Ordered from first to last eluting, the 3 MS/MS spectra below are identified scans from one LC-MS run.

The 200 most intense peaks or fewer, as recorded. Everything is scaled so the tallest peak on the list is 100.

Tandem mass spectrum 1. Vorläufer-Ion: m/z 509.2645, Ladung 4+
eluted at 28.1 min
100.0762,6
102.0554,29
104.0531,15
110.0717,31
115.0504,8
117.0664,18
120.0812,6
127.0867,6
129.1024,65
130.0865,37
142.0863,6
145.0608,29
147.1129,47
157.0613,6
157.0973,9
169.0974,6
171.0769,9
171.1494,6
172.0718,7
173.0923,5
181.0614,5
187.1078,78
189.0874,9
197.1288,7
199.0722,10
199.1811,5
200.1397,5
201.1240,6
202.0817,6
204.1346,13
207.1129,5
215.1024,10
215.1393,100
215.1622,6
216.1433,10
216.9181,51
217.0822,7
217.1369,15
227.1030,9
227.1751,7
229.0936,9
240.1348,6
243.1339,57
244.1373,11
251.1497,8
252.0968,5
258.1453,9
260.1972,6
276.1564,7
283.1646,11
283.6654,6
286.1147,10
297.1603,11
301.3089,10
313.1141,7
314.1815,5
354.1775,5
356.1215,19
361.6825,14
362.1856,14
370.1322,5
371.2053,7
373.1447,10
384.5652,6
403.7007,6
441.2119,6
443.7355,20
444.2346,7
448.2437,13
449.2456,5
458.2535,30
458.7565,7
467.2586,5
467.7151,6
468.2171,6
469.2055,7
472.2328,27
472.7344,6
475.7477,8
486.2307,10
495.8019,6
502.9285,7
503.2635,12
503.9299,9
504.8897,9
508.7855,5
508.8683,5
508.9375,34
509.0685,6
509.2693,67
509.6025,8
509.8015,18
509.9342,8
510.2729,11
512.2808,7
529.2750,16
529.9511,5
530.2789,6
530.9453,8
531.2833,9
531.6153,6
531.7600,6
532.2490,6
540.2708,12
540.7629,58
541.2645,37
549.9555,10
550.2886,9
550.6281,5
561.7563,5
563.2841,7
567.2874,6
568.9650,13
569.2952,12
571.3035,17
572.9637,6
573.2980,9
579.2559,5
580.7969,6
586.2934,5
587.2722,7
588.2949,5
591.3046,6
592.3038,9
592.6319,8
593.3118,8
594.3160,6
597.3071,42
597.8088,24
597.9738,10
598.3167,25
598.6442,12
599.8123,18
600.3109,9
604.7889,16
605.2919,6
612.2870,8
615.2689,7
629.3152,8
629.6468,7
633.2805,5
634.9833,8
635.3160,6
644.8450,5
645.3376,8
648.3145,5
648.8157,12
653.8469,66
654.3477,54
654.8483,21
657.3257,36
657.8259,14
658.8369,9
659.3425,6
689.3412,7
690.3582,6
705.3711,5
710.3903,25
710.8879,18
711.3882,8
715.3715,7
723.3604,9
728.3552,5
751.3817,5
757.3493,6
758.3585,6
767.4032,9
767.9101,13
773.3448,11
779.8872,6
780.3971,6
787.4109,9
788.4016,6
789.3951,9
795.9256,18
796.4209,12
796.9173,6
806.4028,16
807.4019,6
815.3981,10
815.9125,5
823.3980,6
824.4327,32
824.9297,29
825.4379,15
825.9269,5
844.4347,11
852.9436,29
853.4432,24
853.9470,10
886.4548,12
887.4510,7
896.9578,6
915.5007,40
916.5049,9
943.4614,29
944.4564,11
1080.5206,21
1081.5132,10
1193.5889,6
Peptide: IESGGGNILIHHSRDTAEK [0.99]
Modified residues: none | Theoretical neutral mass: 2033.0290 Da | Protein match: Protein MON2 homolog (Mon2, Q80TL7) | Species: Mus musculus
Peak annotations:
* 102.0554 = E immonium
* 110.0717 = H immonium
* 115.0504 = internal-GG
* 117.0664 = internal-SG-CO
* 129.1024 = y1-H2O
* 130.0865 = y1-NH3
* 145.0608 = internal-SG
* 147.1129 = y1
* 172.0718 = internal-GN
* 173.0923 = internal-TA
* 189.0874 = internal-ES-CO
* 199.0722 = internal-ES-H2O
* 199.1811 = internal-IL-CO
* 202.0817 = internal-SGG
* 215.1393 = a2
* 216.1433 = a2 isotope
* 217.0822 = internal-ES
* 227.1751 = internal-IL
* 229.0936 = internal-GGN
* 243.1339 = b2
* 244.1373 = b2 isotope
* 251.1497 = internal-IH
* 258.1453 = y2-H2O
* 276.1564 = y2
* 286.1147 = internal-GGGN
* 403.7007 = y7²⁺
* 448.2437 = y4
* 449.2456 = y4 isotope
* 472.2328 = y8²⁺
* 472.7344 = y8²⁺ isotope
* 530.9453 = y14³⁺
* 531.2833 = y14³⁺ isotope
* 531.6153 = y14³⁺ 2nd isotope
* 531.7600 = y9-H2O²⁺
* 532.2490 = y9-NH3²⁺
* 540.7629 = y9²⁺
* 541.2645 = y9²⁺ isotope
* 549.9555 = y15³⁺
* 550.2886 = y15³⁺ isotope
* 550.6281 = y15³⁺ 2nd isotope
* 563.2841 = b16³⁺
* 568.9650 = y16³⁺
* 569.2952 = y16³⁺ isotope
* 588.2949 = y10-H2O²⁺
* 597.3071 = y10²⁺
* 597.8088 = y10²⁺ isotope
* 597.9738 = y17³⁺
* 615.2689 = b7
* 644.8450 = y11-H2O²⁺
* 645.3376 = y11-NH3²⁺
* 653.8469 = y11²⁺
* 654.3477 = y11²⁺ isotope
* 654.8483 = y11²⁺ 2nd isotope
* 710.3903 = y12²⁺
* 710.8879 = y12²⁺ isotope
* 711.3882 = y12²⁺ 2nd isotope
* 728.3552 = b8
* 767.4032 = y13²⁺
* 767.9101 = y13²⁺ isotope
* 787.4109 = y14-NH3²⁺
* 788.4016 = y7-H2O
* 795.9256 = y14²⁺
* 796.4209 = y14²⁺ isotope
* 796.9173 = y14²⁺ 2nd isotope
* 806.4028 = y7
* 807.4019 = y7 isotope
* 815.9125 = y15-NH3²⁺
* 824.4327 = y15²⁺
* 824.9297 = y15²⁺ isotope
* 825.4379 = y15²⁺ 2nd isotope
* 844.4347 = b16²⁺
* 852.9436 = y16²⁺
* 853.4432 = y16²⁺ isotope
* 853.9470 = y16²⁺ 2nd isotope
* 943.4614 = y8
* 944.4564 = y8 isotope
* 1080.5206 = y9
* 1193.5889 = y10

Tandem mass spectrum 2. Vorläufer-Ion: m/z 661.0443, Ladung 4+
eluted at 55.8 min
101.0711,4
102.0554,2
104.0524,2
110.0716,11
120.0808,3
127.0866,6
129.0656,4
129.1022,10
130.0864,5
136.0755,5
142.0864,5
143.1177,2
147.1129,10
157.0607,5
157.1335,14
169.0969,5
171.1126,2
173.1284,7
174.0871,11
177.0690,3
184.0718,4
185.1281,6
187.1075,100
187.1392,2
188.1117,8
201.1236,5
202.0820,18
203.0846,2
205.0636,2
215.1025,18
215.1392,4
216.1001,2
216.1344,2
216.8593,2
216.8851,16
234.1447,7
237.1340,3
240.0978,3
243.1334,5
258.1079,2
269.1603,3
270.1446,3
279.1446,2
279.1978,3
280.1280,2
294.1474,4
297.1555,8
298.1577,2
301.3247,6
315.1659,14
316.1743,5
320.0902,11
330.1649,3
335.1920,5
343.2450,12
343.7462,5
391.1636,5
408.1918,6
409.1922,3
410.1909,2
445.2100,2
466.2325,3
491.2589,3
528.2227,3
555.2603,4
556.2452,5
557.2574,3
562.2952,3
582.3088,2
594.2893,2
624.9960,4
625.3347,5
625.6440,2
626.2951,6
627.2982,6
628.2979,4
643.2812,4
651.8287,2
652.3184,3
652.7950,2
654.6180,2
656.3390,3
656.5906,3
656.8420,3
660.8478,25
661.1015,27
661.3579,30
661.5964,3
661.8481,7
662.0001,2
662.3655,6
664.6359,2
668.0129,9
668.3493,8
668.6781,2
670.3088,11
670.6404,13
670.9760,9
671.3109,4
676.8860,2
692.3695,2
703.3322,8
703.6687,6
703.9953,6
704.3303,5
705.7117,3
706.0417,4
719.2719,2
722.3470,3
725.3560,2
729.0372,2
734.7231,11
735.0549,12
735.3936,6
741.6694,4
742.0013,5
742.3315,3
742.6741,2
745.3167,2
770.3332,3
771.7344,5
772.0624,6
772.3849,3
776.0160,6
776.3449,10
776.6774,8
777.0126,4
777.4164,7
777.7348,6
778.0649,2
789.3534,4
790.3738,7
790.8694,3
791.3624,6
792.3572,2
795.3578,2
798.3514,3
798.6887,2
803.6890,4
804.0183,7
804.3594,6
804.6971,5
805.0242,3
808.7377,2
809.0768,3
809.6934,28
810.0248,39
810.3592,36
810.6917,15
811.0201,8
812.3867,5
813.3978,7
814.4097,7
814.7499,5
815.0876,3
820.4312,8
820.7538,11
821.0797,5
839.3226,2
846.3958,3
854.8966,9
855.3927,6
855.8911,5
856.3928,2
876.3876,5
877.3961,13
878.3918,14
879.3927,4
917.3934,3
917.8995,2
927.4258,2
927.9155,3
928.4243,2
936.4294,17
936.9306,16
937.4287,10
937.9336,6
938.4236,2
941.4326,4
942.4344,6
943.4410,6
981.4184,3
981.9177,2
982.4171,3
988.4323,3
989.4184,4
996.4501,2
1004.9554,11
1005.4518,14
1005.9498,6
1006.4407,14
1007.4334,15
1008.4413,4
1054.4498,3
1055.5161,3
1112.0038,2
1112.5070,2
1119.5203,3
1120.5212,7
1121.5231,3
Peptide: DVTCDVHYENYRAHCIQQMTSK [0.99]
Modified residues: none | Theoretical neutral mass: 2640.1519 Da
Peak annotations:
* 101.0711 = Q immonium
* 102.0554 = E immonium
* 104.0524 = M immonium
* 110.0716 = H immonium
* 129.1022 = y1-H2O
* 130.0864 = y1-NH3
* 136.0755 = Y immonium
* 147.1129 = y1
* 187.1075 = a2
* 188.1117 = a2 isotope
* 215.1025 = b2
* 216.1344 = y2-H2O
* 234.1447 = y2
* 320.0902 = internal-TCD
* 335.1920 = y3
* 466.2325 = y4
* 594.2893 = y5
* 651.8287 = y11²⁺
* 670.3088 = y16³⁺
* 670.6404 = y16³⁺ isotope
* 670.9760 = y16³⁺ 2nd isotope
* 671.3109 = y16³⁺ 3rd isotope
* 703.3322 = y17³⁺
* 703.6687 = y17³⁺ isotope
* 722.3470 = y6
* 741.6694 = y18³⁺
* 742.0013 = y18³⁺ isotope
* 742.3315 = y18³⁺ 2nd isotope
* 776.0160 = y19³⁺
* 776.3449 = y19³⁺ isotope
* 776.6774 = y19³⁺ 2nd isotope
* 777.0126 = y19³⁺ 3rd isotope
* 790.3738 = y13²⁺
* 790.8694 = y13²⁺ isotope
* 809.6934 = y20³⁺
* 810.0248 = y20³⁺ isotope
* 810.3592 = y20³⁺ 2nd isotope
* 810.6917 = y20³⁺ 3rd isotope
* 854.8966 = y14²⁺
* 855.3927 = y14²⁺ isotope
* 855.8911 = y14²⁺ 2nd isotope
* 856.3928 = y14²⁺ 3rd isotope
* 927.4258 = y15-H2O²⁺
* 927.9155 = y15-NH3²⁺
* 928.4243 = y15-NH3²⁺ isotope
* 936.4294 = y15²⁺
* 936.9306 = y15²⁺ isotope
* 937.4287 = y15²⁺ 2nd isotope
* 937.9336 = y15²⁺ 3rd isotope
* 996.4501 = y16-NH3²⁺
* 1004.9554 = y16²⁺
* 1005.4518 = y16²⁺ isotope
* 1005.9498 = y16²⁺ 2nd isotope
* 1112.0038 = y18²⁺
* 1112.5070 = y18²⁺ isotope
Likely interfering peptide: NSLESYAFNM(ox)K, charge 2, m/z 660.30; its peaks: b2 202.0820, y2 294.1474, b3 315.1659, y3 408.1918, y4 555.2603, y5 626.2951, y7 876.3876

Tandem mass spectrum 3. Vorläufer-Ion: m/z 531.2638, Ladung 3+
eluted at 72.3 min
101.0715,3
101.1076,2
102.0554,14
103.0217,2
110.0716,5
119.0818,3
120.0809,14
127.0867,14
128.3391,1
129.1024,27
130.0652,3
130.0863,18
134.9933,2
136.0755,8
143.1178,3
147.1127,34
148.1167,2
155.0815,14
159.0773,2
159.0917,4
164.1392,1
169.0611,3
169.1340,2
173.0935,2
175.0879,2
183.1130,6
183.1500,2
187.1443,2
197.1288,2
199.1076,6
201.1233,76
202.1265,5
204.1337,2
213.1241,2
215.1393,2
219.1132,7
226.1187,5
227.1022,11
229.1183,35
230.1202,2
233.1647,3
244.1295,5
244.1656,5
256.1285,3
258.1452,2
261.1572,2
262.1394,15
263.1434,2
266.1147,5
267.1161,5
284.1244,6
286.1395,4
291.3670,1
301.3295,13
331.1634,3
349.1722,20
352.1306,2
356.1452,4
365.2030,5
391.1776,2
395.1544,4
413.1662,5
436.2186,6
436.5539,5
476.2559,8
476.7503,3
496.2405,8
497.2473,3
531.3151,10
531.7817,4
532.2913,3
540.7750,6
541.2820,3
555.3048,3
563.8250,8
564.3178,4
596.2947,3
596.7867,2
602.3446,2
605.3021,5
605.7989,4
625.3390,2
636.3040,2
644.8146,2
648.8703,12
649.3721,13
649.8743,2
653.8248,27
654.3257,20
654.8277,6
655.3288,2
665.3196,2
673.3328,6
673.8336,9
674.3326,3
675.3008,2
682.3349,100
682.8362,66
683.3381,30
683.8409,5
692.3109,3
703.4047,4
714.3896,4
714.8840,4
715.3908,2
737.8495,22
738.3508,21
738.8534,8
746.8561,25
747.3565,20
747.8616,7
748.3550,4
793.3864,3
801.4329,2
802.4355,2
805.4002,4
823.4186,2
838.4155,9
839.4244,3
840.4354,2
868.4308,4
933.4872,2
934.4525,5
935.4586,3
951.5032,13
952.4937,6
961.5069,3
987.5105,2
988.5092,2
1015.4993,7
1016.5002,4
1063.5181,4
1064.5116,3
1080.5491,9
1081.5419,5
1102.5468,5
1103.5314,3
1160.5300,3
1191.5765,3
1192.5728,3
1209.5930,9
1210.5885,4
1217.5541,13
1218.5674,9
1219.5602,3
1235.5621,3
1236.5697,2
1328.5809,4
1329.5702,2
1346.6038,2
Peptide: VEGPEEIRWFSDK [0.99]
Modified residues: none | Theoretical neutral mass: 1590.7678 Da | Protein match: Citramalyl-CoA lyase, mitochondrial (Clybl, Q8R4N0) | Species: Mus musculus
Peak annotations:
* 101.1076 = K immonium
* 102.0554 = E immonium
* 120.0809 = F immonium
* 127.0867 = internal-GP-CO
* 129.1024 = y1-H2O
* 130.0863 = y1-NH3
* 147.1127 = y1
* 148.1167 = y1 isotope
* 155.0815 = internal-GP
* 159.0917 = W immonium
* 175.0879 = y3²⁺
* 199.1076 = internal-PE-CO
* 201.1233 = a2
* 202.1265 = a2 isotope
* 227.1022 = internal-PE
* 229.1183 = b2
* 230.1202 = b2 isotope
* 244.1295 = y2-H2O
* 258.1452 = a3
* 262.1394 = y2
* 263.1434 = y2 isotope
* 266.1147 = internal-EGP-H2O
* 284.1244 = internal-EGP
* 286.1395 = b3
* 331.1634 = y3-H2O
* 349.1722 = y3
* 356.1452 = internal-PEE
* 413.1662 = internal-EGPE
* 436.2186 = y10³⁺
* 436.5539 = y10³⁺ isotope
* 476.2559 = y7²⁺
* 496.2405 = y4
* 497.2473 = y4 isotope
* 540.7750 = y8²⁺
* 541.2820 = y8²⁺ isotope
* 596.2947 = y9-H2O²⁺
* 596.7867 = y9-NH3²⁺
* 605.3021 = y9²⁺
* 605.7989 = y9²⁺ isotope
* 644.8146 = y10-H2O²⁺
* 653.8248 = y10²⁺
* 654.3257 = y10²⁺ isotope
* 654.8277 = y10²⁺ 2nd isotope
* 655.3288 = y10²⁺ 3rd isotope
* 673.3328 = y11-H2O²⁺
* 673.8336 = y11-H2O²⁺ isotope
* 674.3326 = y11-H2O²⁺ 2nd isotope
* 682.3349 = y11²⁺
* 682.8362 = y11²⁺ isotope
* 683.3381 = y11²⁺ 2nd isotope
* 683.8409 = y11²⁺ 3rd isotope
* 737.8495 = y12-H2O²⁺
* 738.3508 = y12-H2O²⁺ isotope
* 738.8534 = y12-H2O²⁺ 2nd isotope
* 746.8561 = y12²⁺
* 747.3565 = y12²⁺ isotope
* 747.8616 = y12²⁺ 2nd isotope
* 838.4155 = y6
* 839.4244 = y6 isotope
* 840.4354 = y6 2nd isotope
* 933.4872 = y7-H2O
* 951.5032 = y7
* 1063.5181 = y8-NH3
* 1080.5491 = y8
* 1191.5765 = y9-H2O
* 1192.5728 = y9-H2O isotope
* 1209.5930 = y9
* 1210.5885 = y9 isotope

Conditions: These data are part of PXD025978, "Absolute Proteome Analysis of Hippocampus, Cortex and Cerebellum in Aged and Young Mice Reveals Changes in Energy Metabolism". Biological source: Mus musculus. Sample details: strain: C57BL/10J; extract: SDS lysate, MED FASP LysC and trypsin digest. Digestion enzyme: trypsin. Acquired on Q Exactive HF with HCD.